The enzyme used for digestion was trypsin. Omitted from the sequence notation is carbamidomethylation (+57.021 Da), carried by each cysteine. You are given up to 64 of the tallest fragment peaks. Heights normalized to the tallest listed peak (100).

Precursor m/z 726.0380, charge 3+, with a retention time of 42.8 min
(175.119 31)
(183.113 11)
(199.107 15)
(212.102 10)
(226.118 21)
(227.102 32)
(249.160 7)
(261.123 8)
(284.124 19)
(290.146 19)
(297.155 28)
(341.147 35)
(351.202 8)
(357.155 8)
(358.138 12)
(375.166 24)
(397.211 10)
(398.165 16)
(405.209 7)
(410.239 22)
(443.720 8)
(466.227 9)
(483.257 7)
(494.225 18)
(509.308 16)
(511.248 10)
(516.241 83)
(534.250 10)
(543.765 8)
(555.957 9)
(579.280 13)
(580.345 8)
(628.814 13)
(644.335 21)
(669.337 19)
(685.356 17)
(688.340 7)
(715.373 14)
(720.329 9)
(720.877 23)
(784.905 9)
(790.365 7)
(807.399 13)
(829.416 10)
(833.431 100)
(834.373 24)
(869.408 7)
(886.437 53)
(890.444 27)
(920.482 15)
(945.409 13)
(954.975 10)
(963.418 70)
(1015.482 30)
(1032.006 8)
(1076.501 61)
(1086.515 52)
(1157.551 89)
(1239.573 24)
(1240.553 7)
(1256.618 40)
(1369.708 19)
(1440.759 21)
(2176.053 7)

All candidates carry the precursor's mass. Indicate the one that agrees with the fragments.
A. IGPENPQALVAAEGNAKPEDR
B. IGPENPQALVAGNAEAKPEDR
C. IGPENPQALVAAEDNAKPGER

Answer: A
Match counts for b and y ions: 27 for A, 24 for B and 23 for C.

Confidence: firm
Matched peaks: [(833.431, "y16++"), (1157.551, "y11"), (516.241, "y4"), (886.437, "y8"), (1086.515, "y10"), (1256.618, "y12"), (341.147, "PEN internal"), (227.102, "PE internal"), (175.119, "y1"), (1015.482, "y9"), (297.155, "PQA internal"), (890.444, "y17++"), (720.877, "y14++"), (410.239, "PQAL internal"), (644.335, "y5"), (226.118, "PQ internal"), (290.146, "y2"), (1369.708, "y13"), (669.337, "y19+++"), (284.124, "GPE internal"), (494.225, "b5-NH3"), (685.356, "y13++"), (398.165, "GPEN internal"), (509.308, "PQALV internal"), (920.482, "b9"), (199.107, "PE-CO internal"), (715.373, "y6"), (807.399, "b8"), (579.280, "y11++"), (628.814, "y12++"), (397.211, "b4"), (954.975, "y18++"), (511.248, "b5"), (829.416, "y7"), (784.905, "y15++"), (443.720, "y8++"), (1032.006, "y20++"), (580.345, "PQALVA internal"), (543.765, "y10++"), (869.408, "y8-NH3"), (483.257, "a5"), (688.340, "y20+++"), (790.365, "b8-NH3")]
Further peaks fit a co-eluting peptide: NPYIENWETER (2+), giving b2 212.102, b3 375.166, y3 405.209, y4 534.250, y5 720.329, y6 834.373, y7 963.418, y8 1076.501